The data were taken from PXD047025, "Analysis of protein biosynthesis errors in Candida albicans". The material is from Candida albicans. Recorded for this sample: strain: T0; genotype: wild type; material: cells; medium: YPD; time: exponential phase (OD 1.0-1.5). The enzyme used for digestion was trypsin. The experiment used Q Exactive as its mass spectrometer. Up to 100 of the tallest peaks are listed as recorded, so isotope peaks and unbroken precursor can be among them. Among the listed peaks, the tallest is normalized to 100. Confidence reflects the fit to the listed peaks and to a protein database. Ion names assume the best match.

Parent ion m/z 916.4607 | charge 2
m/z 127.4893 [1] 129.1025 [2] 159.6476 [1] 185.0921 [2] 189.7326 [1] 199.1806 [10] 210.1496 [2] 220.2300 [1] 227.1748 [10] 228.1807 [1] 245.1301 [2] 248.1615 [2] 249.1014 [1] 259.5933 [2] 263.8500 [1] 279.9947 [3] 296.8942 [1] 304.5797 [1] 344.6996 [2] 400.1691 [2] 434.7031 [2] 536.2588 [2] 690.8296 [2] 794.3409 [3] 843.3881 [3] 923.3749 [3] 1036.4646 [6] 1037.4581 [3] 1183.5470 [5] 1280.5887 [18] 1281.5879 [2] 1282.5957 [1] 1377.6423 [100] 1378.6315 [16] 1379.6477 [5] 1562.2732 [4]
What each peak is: 248.1615: y_2 | 536.2588: y_4 | 794.3409: y_6 | 923.3749: y_7 | 1036.4646: y_8 | 1183.5470: y_9 | 1280.5887: y_10 | 1377.6423: y_11 | 227.1748: b_2 | 129.1025: y_1-H2O | 199.1806: a_2 | 245.1301: int(PF) | 228.1807: b_2 M+1 | 1281.5879: y_10 M+1 | 1282.5957: y_10 M+2
Rank 1: LLIDPPFLEEEC[Carbamidomethyl]QTK
Estimated confidence: near certain
Not ruled out: -
Modifications: carbamidomethylation on C12 | Formula: C82H130N18O27S | Precursor error: -0.3 ppm | Cleavages seen: 9 of 14 | From protein: Protein-lysine N-methyltransferase EFM5 (EFM5, Q5A653) | Observed mass: 1830.907 Da | Residues whose order the peaks leave open: I3-D4, C12-Q13, T14-K15